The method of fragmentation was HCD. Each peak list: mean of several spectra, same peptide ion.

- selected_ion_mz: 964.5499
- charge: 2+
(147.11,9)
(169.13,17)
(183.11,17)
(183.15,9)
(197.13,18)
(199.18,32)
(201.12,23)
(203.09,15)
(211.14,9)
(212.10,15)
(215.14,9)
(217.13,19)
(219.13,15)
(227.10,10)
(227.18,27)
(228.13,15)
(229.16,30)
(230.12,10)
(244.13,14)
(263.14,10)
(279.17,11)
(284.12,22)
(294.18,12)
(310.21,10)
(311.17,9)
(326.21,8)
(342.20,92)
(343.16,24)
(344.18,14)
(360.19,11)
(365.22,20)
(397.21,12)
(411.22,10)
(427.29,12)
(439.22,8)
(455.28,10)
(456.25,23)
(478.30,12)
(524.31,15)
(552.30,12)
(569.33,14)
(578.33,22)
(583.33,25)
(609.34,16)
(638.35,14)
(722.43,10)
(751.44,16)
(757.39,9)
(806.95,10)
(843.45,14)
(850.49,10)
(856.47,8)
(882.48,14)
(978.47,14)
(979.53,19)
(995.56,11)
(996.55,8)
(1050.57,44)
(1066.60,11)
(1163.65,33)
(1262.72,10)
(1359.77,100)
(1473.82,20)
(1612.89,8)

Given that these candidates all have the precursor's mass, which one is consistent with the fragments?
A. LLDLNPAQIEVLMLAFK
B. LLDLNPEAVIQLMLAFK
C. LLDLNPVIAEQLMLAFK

The peptide is LLDLNPVIAEQLMLAFK (C). Series b and y, matched ions: 13 for A, 14 for B and 16 for C.

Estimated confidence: very strong
Labelled peaks:
mz,ion
147.11,y1
294.18,y2
365.22,y3
478.30,y4
609.34,y5
722.43,y6
850.49,y7
979.53,y8
1050.57,y9
1163.65,y10
1262.72,y11
1359.77,y12
1473.82,y13
227.18,b2
342.20,b3
569.33,b5
552.30,b5-NH3
199.18,a2
169.13,internal-PV-CO
197.13,internal-PV
212.10,internal-NP
228.13,internal-LN
310.21,internal-PVI
311.17,internal-NPV
343.16,internal-DLN
456.25,internal-LDLN
638.35,internal-PVIAEQ